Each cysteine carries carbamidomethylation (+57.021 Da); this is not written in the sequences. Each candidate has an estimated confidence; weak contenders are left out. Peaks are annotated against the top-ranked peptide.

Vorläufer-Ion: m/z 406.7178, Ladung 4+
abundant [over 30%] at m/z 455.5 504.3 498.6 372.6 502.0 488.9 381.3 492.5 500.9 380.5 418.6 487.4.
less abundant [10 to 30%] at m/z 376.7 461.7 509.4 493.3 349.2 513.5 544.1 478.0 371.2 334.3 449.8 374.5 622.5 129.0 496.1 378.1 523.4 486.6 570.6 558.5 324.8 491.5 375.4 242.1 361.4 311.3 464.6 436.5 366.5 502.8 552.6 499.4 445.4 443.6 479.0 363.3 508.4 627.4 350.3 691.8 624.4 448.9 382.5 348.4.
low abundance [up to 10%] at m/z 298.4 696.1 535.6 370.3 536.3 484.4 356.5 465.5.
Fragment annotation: {"509.4": "y4", "624.4": "y5", "627.4": "y10++", "418.6": "y10+++", "691.8": "y11++", "504.3": "y12+++", "242.1": "b2", "371.2": "b3", "484.4": "b4", "311.3": "b5++", "500.9": "b8++", "558.5": "b9++", "622.5": "b10++", "696.1": "b11++", "381.3": "y3 or y6++"}
Candidates:
1) LKELHLEHN(+0.98)QFSK 0.85
2) LKELHLEHNQ(+0.98)FSK 0.10
The fragments leave the site open.
Chemical formula: C73H114N20O22
Backbone bonds with an ion: 9 of 12

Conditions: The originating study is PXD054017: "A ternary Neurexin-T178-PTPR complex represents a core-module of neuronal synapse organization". The study covers Mus musculus and Rattus norvegicus. Conditions of this sample: material: brain membrane fraction; treatment: affinity purification with anti-NRX1-3; method: Orbitrap Elite, CID top10. The protein sample was treated with trypsin for digestion. Expect fragment mass errors of up to 0.5 m/z.